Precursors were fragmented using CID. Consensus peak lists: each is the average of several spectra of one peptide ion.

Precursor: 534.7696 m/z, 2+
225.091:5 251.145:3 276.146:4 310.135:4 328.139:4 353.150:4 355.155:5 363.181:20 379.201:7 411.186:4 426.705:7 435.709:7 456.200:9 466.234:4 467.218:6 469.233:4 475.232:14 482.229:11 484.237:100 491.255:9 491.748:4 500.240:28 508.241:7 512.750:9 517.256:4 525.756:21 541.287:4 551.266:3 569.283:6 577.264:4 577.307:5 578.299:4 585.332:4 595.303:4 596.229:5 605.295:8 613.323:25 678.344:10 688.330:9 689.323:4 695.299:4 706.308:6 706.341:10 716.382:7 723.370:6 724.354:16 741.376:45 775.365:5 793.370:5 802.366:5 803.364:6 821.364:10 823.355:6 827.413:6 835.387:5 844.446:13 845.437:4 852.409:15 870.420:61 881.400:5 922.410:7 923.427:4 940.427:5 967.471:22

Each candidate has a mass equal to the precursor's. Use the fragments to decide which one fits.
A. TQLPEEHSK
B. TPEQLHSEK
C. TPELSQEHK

B. Totals of matched b and y ions: 6 for A, 13 for B and 8 for C.

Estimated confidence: 0.99
Matched peaks: [(225.091, "internal-HS"), (251.145, "internal-LH"), (310.135, "b3-H2O"), (355.155, "internal-PEQ"), (363.181, "y3"), (379.201, "internal-QLH"), (426.705, "y7-H2O 2+"), (435.709, "y7 2+"), (456.200, "b4"), (466.234, "internal-QLHS"), (467.218, "internal-LHSE"), (475.232, "y8-H2O 2+"), (482.229, "y4-H2O"), (484.237, "y8 2+"), (500.240, "y4"), (508.241, "internal-EQLH"), (525.756, "precursor-H2O 2+"), (541.287, "a5"), (551.266, "b5-H2O"), (569.283, "b5"), (595.303, "y5-H2O"), (605.295, "internal-PEQLH"), (613.323, "y5"), (678.344, "a6"), (688.330, "b6-H2O"), (689.323, "b6-H2O M+1"), (706.341, "b6"), (723.370, "y6-H2O"), (724.354, "y6-NH3"), (741.376, "y6"), (775.365, "b7-H2O"), (793.370, "b7"), (852.409, "y7-H2O"), (870.420, "y7"), (922.410, "b8"), (923.427, "b8 M+1"), (967.471, "y8")]